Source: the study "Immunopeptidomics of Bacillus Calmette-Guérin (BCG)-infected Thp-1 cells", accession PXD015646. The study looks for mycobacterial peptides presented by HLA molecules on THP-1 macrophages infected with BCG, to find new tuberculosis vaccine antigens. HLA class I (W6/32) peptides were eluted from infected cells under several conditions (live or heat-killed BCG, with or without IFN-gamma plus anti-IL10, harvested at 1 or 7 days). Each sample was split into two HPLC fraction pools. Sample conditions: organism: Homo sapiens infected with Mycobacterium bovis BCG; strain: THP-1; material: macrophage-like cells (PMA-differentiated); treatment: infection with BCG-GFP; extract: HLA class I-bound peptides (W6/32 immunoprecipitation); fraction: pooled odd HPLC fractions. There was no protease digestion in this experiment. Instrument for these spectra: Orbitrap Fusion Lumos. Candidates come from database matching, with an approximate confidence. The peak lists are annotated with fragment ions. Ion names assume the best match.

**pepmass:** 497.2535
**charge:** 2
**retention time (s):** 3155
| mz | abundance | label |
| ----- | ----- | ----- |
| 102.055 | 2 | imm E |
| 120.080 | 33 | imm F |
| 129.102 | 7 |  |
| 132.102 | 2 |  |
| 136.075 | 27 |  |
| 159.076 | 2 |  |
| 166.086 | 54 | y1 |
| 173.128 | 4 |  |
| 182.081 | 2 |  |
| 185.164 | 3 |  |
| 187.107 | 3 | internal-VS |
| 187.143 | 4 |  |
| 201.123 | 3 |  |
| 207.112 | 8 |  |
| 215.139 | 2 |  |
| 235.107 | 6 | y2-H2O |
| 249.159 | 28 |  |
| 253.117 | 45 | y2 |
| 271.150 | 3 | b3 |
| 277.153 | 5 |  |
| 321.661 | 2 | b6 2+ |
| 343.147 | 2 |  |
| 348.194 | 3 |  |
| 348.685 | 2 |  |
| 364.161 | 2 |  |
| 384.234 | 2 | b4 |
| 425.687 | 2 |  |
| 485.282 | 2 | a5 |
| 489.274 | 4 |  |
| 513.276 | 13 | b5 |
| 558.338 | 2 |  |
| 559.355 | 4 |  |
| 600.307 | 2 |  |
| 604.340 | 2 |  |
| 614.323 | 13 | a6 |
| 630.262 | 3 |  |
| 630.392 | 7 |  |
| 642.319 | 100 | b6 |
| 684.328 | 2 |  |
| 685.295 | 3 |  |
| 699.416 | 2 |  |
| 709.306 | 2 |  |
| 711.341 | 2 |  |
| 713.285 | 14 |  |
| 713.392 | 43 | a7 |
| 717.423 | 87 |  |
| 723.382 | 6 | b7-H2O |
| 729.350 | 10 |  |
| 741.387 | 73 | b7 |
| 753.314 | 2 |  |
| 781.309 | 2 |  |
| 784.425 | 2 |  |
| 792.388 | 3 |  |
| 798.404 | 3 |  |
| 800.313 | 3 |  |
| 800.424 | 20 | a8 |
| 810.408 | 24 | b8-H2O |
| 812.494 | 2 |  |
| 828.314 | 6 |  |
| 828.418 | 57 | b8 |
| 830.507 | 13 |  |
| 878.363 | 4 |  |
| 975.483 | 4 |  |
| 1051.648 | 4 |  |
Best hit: GGRLEEVSF
Match confidence: very high
Could also be: -
Modified residues: none | Mass error: -0.3 ppm | Explained intensity: 62% | Cleavages seen: 6 of 8 | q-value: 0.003 | Source protein: Cysteine/serine-rich nuclear protein 1 (CSRNP1, Q96S65) | Observed mass: 992.492 Da | Residues the ladder does not order: G1-R3
Probable co-eluting peptide: YLSAVRATL (2+), giving 132.10 y1; 277.15 b2; 559.36 y5; 630.39 y6; 717.42 y7; 830.51 y8